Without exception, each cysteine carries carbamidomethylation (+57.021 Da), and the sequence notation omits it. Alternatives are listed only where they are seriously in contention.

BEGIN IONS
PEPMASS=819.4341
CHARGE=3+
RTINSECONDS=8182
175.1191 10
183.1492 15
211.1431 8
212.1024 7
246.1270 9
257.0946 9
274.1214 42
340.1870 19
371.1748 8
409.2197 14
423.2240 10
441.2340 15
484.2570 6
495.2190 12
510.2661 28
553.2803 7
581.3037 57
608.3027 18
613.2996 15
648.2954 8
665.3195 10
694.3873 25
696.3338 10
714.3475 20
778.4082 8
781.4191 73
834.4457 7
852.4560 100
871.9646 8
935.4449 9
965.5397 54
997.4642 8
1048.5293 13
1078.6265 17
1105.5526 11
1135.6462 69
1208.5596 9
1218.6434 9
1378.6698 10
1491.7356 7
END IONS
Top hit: ICPIETPEGPNIGLIASLATYAR, 99%
Modifications: only the fixed ones; Formula: C109H178N28O34S; Calculated monoisotopic mass: 2455.2781 Da; Matched intensity: 87%; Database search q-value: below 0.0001; From protein: DNA-directed RNA polymerase subunit beta (rpoB, Q6MJ09); Protein positions: 581-603; Taxon: Bdellovibrio bacteriovorus; Observed mass: 2455.280 Da
Fragment assignments: 175.1191 -> y_1 +R | 409.2197 -> y_3 +YA | 510.2661 -> y_4 +T | 581.3037 -> y_5 +A | 694.3873 -> y_6 +L | 781.4191 -> y_7 +S | 852.4560 -> y_8 +A | 965.5397 -> y_9 +I | 1078.6265 -> y_10 +L | 1135.6462 -> y_11 +G | 274.1214 -> b_2 +IC | 371.1748 -> b_3 +P | 484.2570 -> b_4 +I | 613.2996 -> b_5 +E | 714.3475 -> b_6 +T | 997.4642 -> b_9 +PEG | 1208.5596 -> b_11 +PN | 1378.6698 -> b_13 +IG | 1491.7356 -> b_14 +L | 834.4457 -> y_8-H2O | 696.3338 -> b_6-H2O | 246.1270 -> a_2 | 183.1492 -> internal PI-CO | 211.1431 -> internal PI | 212.1024 -> internal PN | 340.1870 -> internal PIE | 441.2340 -> internal PIET | 495.2190 -> internal PEGPN | 608.3027 -> internal PEGPNI

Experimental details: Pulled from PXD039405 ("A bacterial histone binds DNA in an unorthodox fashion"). Sample details: organism: Bdellovibrio bacteriovorus; material: cells; extract: whole cell extract; method: Q Exactive, HCD, 120 min gradient. Digestion: trypsin. Fragmentation used: HCD.